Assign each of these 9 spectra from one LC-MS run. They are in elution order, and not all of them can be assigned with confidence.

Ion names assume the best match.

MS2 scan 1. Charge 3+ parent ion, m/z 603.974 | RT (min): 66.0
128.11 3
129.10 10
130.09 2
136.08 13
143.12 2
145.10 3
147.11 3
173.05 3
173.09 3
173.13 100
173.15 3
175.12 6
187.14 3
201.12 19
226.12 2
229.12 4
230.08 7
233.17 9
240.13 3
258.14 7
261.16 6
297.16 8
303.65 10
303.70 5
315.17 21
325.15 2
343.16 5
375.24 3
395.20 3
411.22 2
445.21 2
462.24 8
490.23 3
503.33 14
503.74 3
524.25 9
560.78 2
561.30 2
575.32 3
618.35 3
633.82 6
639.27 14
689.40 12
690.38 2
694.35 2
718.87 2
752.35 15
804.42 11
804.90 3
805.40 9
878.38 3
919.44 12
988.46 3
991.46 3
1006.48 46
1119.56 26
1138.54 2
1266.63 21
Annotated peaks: 129.10 is y1-H2O; 130.09 is y1-NH3; 147.11 is y1; 173.05 is internal GN(deam); 173.13 is a2; 201.12 is b2; 230.08 is internal GN(deam)G; 233.17 is internal IF-CO; 240.13 is b3-H2O; 258.14 is b3; 261.16 is internal IF; 343.16 is internal LGN(deam)G; 503.33 is y4; 503.74 is y9(2+); 618.35 is y5; 633.82 is y11(2+); 689.40 is y6; 718.87 is y13(2+); 804.42 is y7; 804.90 is y15(2+); 805.40 is y15(2+) M+1; 919.44 is y8; 988.46 is b10-NH3; 1006.48 is y9; 1119.56 is y10; 1266.63 is y11
Best candidate: SLGN(deam)GIFLSDDADTVRK at M+1 - 90%
Intensity explained: 67%
Bonds covered: 12 of 16

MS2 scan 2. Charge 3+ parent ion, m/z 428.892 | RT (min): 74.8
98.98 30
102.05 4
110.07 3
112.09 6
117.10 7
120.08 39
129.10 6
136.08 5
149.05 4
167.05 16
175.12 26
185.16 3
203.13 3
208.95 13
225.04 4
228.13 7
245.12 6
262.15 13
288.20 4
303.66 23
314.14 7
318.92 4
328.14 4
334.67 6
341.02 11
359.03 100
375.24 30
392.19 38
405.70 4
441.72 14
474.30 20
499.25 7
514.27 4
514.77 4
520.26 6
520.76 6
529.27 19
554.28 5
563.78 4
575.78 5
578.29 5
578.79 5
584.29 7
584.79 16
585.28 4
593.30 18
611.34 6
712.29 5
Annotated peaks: 112.09 is Imm-R-NH3; 120.08 is Imm-F; 175.12 is y1; 228.13 is b2; 245.12 is y2-NH3; 262.15 is y2; 375.24 is y3; 474.30 is y4; 520.26 is y9-H2O(2+); 520.76 is y9-NH3(2+); 529.27 is y9(2+); 584.29 is y10-H2O(2+); 593.30 is y10(2+); 712.29 is b6
Best candidate: VQIFEGVVISR and a calcium ion in place of two protons (+37.947 Da), position not fixed by the fragments - 90%

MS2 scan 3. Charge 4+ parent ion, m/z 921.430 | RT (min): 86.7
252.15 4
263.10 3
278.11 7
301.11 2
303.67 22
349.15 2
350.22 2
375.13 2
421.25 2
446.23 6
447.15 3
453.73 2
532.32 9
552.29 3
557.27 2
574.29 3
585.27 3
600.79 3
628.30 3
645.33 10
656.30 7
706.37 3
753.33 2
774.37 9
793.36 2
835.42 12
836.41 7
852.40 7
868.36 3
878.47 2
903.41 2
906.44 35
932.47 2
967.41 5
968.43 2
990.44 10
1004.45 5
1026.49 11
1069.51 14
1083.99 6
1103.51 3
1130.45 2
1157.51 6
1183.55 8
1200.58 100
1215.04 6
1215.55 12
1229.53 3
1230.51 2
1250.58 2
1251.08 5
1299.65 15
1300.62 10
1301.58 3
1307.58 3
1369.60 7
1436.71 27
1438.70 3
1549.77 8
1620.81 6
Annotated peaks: 263.10 is internal DF; 278.11 is internal YN; 301.11 is internal NAD; 349.15 is internal AYN; 350.22 is internal IHV; 375.13 is internal AC(pam)E; 421.25 is internal AIHV; 446.23 is y4; 453.73 is b8(2+); 532.32 is b5; 557.27 is y5-NH3; 574.29 is y5; 585.27 is internal PLAC(pam)E; 600.79 is y11(2+); 628.30 is y6-NH3; 645.33 is y6; 656.30 is internal PLAC(pam)EA; 706.37 is b6; 774.37 is y7; 835.42 is b7; 903.41 is y8; 906.44 is b8; 990.44 is y9; 1026.49 is y19(2+); 1069.51 is b9; 1083.99 is y20(2+); 1103.51 is b30(3+); 1157.51 is y21(2+); 1183.55 is b10; 1200.58 is y11; 1215.04 is y22(2+); 1215.55 is y22(2+) M+1; 1250.58 is y23(2+); 1251.08 is y23(2+) M+1; 1299.65 is y12; 1307.58 is y24(2+); 1369.60 is b12; 1436.71 is y13; 1549.77 is y14; 1620.81 is y15
Best candidate: LHPLAC(pam)EAYNADFDGDQMAIHVPLSEEAQAEAR - 70%

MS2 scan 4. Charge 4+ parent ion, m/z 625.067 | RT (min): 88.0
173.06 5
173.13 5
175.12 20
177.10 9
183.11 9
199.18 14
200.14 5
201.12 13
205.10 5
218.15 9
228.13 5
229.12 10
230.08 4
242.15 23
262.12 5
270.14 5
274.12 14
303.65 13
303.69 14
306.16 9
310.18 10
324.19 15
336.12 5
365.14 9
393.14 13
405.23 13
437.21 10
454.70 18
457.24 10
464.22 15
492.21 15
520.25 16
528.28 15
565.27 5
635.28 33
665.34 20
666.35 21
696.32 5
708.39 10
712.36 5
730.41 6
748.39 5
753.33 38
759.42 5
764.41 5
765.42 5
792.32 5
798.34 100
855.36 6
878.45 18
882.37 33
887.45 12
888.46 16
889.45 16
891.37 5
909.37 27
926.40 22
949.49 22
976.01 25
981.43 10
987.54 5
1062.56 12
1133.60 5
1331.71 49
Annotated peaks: 173.06 is b2; 228.13 is internal GGI; 230.08 is internal GGD; 262.12 is internal GFG; 270.14 is internal PTA; 310.18 is y2; 336.12 is internal GDY; 393.14 is internal GGDY; 457.24 is y3; 528.28 is y4; 665.34 is y5; 666.35 is y12(2+); 730.41 is y13(2+); 764.41 is y6; 878.45 is y7; 949.49 is y8; 976.01 is y18(2+); 1062.56 is y9; 1133.60 is y10; 1331.71 is y12
Best candidate: N(deam)GFGGIGGDYVKPTALANVHAFYK - 95%
Intensity explained: 29%
Bonds covered: 13 of 23

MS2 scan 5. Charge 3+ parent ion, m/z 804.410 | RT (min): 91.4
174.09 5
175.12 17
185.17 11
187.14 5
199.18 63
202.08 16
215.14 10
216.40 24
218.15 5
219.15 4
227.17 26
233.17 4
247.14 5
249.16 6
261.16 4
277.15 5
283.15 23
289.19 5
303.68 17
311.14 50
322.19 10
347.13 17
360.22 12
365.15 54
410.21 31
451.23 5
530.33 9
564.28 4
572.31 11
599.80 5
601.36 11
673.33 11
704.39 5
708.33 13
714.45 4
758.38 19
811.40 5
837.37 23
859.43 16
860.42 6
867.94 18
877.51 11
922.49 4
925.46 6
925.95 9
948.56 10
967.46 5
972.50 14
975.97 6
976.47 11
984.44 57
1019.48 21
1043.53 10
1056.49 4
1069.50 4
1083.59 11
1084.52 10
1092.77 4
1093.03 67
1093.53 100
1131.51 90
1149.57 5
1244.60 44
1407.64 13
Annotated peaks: -
Best candidate: not identified

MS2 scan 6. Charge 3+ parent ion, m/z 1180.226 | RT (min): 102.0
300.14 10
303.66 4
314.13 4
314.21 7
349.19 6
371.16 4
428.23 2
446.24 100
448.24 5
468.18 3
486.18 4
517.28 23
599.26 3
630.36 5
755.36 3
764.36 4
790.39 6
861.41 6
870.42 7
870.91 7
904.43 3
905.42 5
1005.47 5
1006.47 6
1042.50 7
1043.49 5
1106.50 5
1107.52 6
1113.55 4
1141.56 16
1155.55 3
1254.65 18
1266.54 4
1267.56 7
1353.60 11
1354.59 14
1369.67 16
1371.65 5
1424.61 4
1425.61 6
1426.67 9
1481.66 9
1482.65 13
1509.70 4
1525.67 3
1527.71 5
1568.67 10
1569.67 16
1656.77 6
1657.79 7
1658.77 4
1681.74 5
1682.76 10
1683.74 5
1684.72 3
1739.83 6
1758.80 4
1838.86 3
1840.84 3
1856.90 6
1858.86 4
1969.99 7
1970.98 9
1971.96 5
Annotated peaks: 300.14 is internal APM; 314.21 is b3; 349.19 is y3; 428.23 is y4-H2O; 446.24 is y4; 517.28 is y5; 630.36 is y6; 755.36 is b14-H2O(2+); 764.36 is b14(2+); 790.39 is y7; 870.42 is b16-H2O(2+); 870.91 is b16-NH3(2+); 905.42 is y8; 1006.47 is y9; 1042.50 is b9; 1107.52 is y10; 1141.56 is b10; 1254.65 is b11; 1267.56 is y11; 1354.59 is y12; 1369.67 is b12; 1425.61 is y13; 1482.65 is y14; 1569.67 is y15; 1656.77 is b15; 1682.76 is y16; 1739.83 is b16-H2O; 1838.86 is b17-H2O; 1856.90 is b17; 1969.99 is b18; 1970.98 is b18 M+1
Best candidate: TIVFNTNHDVLDGTETVISGASC(cam)TTN(deam)C(cam)LAPMAK - 98%
Intensity explained: 69%
Bonds covered: 21 of 32

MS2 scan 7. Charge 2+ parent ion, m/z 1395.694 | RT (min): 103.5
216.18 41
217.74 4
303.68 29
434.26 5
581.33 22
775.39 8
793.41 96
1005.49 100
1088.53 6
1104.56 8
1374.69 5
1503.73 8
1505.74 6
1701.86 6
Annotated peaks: 434.26 is y4; 581.33 is y5; 775.39 is y7-H2O; 793.41 is y7; 1005.49 is y9; 1088.53 is b11; 1104.56 is y10; 1374.69 is y13; 1503.73 is y14; 1701.86 is y16
Best candidate: ALAQAGFDSVQVVEAQAVPDPDFSTVK at M+1 - 45%; ALAQAGFDSVQ(deam)VVEAQAVPDPDFSTVK - 25%; ALAQ(deam)AGFDSVQVVEAQAVPDPDFSTVK - 20%
A deamidated peptide is hard to tell from a heavier isotope of the unmodified one.

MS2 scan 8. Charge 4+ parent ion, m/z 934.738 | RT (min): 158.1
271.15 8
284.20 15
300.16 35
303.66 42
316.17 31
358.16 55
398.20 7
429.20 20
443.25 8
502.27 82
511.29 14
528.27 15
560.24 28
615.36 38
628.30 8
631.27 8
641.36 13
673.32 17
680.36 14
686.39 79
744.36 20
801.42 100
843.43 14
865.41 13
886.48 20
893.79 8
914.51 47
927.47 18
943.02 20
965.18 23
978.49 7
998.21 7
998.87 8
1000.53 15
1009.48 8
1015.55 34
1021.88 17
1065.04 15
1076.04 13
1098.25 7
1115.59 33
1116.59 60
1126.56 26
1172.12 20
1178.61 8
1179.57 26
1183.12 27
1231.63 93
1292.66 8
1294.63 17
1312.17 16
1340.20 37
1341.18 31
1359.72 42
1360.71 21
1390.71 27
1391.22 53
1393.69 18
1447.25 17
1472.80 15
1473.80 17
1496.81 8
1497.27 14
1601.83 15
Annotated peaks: -
Best candidate: unknown

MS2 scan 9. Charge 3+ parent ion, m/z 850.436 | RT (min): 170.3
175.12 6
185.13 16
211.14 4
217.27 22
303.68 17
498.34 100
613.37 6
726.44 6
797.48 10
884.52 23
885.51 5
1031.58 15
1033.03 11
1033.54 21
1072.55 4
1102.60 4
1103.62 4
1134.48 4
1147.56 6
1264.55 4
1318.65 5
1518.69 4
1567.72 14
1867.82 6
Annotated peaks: 175.12 is y1; 185.13 is b2; 211.14 is internal PL; 498.34 is y4; 613.37 is y5; 726.44 is y6; 797.48 is y7; 884.52 is y8; 1031.58 is y9; 1033.03 is y18(2+); 1072.55 is b10; 1102.60 is y10; 1147.56 is y20(2+); 1318.65 is b12; 1518.69 is b14
Best candidate: ALANDPEILLMDEAFSALDPLIR with a sodium ion in place of a proton (+21.982 Da); the site is not settled - 90%

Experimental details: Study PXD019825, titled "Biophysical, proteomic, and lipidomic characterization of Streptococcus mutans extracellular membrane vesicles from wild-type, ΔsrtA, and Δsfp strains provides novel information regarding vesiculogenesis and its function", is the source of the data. Sample source (organism): Streptococcus mutans serotype C. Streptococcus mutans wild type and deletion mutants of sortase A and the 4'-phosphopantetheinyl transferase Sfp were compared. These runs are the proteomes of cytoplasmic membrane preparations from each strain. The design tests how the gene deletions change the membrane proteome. Recorded for this sample: material: cytoplasmic membrane; medium: Terleckyj defined medium; genotype: wild type. The protease used was trypsin. Acquisition instrument: Q Exactive HF.